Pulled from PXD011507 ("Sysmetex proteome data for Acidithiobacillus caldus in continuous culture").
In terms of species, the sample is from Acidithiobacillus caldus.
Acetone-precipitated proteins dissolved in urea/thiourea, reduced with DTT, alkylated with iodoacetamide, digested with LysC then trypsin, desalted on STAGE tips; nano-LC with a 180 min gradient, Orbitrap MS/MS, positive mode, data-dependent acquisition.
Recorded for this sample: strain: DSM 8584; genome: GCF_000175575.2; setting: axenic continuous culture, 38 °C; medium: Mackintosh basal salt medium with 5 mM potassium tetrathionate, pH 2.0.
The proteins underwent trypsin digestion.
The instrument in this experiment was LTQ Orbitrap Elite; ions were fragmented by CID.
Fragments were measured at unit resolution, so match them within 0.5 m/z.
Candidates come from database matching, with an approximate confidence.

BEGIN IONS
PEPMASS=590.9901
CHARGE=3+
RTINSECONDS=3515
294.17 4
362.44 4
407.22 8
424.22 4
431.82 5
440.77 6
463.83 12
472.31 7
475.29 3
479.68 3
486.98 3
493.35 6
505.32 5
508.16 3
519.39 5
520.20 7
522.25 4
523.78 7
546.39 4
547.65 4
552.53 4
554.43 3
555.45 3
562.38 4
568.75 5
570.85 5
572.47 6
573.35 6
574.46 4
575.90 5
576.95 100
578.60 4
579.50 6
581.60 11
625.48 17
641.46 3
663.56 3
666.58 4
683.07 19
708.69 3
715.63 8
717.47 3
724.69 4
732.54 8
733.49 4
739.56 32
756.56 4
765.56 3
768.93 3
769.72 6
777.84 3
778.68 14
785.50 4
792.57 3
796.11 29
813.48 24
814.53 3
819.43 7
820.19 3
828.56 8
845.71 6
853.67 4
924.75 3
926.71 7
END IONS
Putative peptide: [+43.0058]-HIIDPILIGDSEHIR, probability 0.85
PTMs: carbamylation on the N-terminus
Elemental formula: C78H127N23O24
Calculated monoisotopic mass: 1769.9424 Da
Backbone bonds with an ion: 11 of 14
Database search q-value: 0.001
Protein match: Phosphate acetyltransferase (BAE27_13435, A0A1E7YSK6)
Protein positions: 42-56
Interpreted peaks: b2 at 294.17, y8++ at 463.83, y4 at 554.43, y10++ at 576.95, y11++ at 625.48, y5 at 641.46, y12++ at 683.07, b6 at 732.54, b6 isotope at 733.49, y13++ at 739.56, y6 at 756.56, y14++ at 796.11, y7 at 813.48, y7 isotope at 814.53, b7 at 845.71, y8 at 926.71